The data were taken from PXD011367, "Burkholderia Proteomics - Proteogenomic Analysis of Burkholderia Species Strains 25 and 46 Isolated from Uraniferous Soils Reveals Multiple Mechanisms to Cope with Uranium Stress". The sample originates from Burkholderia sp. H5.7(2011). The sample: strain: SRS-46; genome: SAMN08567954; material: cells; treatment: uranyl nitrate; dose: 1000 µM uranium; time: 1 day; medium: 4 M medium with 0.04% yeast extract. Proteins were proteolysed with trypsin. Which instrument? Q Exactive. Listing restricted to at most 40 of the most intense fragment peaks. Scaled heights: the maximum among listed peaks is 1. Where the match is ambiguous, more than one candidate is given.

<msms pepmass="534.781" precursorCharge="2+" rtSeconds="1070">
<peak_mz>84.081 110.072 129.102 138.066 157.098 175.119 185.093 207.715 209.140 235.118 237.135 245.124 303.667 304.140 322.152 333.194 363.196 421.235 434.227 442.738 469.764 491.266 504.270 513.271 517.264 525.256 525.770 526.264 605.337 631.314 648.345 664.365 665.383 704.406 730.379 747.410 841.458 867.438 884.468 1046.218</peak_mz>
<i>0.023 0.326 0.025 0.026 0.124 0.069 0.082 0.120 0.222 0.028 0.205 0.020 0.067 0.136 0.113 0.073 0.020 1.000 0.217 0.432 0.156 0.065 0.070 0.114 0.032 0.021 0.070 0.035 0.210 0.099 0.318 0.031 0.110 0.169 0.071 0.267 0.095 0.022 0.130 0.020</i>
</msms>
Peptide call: SPHVNK(+43.01)TSR (85%)
PTMs: carbamylation on K6 | Molecular formula: C43H73N17O15 | Observed mass: 1067.547 Da
Fragment assignments: immonium H at 110.072, a2 at 157.098, y1 at 175.119, b2 at 185.093, internal HV-CO at 209.140, internal PH at 235.118, internal HV at 237.135, y2-NH3 at 245.124, b3-H2O at 304.140, b3 at 322.152, y3 at 363.196, y7-NH3^2 at 434.227, y7^2 at 442.738, y8^2 at 491.266, parent-H2O^2 at 525.770, parent-NH3^2 at 526.264, y5-NH3 at 631.314, y5 at 648.345, y6-NH3 at 730.379, y6 at 747.410, y7-NH3 at 867.438, y7 at 884.468